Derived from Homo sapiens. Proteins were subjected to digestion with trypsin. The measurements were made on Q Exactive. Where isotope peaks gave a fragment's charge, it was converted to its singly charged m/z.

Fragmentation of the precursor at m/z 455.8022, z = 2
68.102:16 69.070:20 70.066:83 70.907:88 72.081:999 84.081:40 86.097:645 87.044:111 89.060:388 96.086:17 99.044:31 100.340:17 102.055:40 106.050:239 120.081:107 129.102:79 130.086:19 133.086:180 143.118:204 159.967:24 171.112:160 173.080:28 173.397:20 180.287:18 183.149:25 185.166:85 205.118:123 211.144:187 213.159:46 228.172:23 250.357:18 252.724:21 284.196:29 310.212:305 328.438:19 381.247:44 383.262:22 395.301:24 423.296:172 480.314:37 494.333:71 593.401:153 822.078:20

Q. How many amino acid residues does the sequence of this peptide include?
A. It contains 9 residues.

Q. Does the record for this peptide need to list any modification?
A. None to report.

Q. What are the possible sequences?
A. {"AVIPLVIVS": "99%"}

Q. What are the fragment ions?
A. [(106.050, "y1"), (205.118, "y2"), (171.112, "b2"), (284.196, "b3"), (381.247, "b4"), (494.333, "b5"), (593.401, "b6"), (143.118, "a2"), (183.149, "internal IP-CO"), (185.166, "internal VI-CO"), (211.144, "internal IP"), (213.159, "internal VI"), (310.212, "internal VIP"), (423.296, "internal VIPL"), (70.066, "P immonium"), (72.081, "V immonium"), (86.097, "L/I immonium")]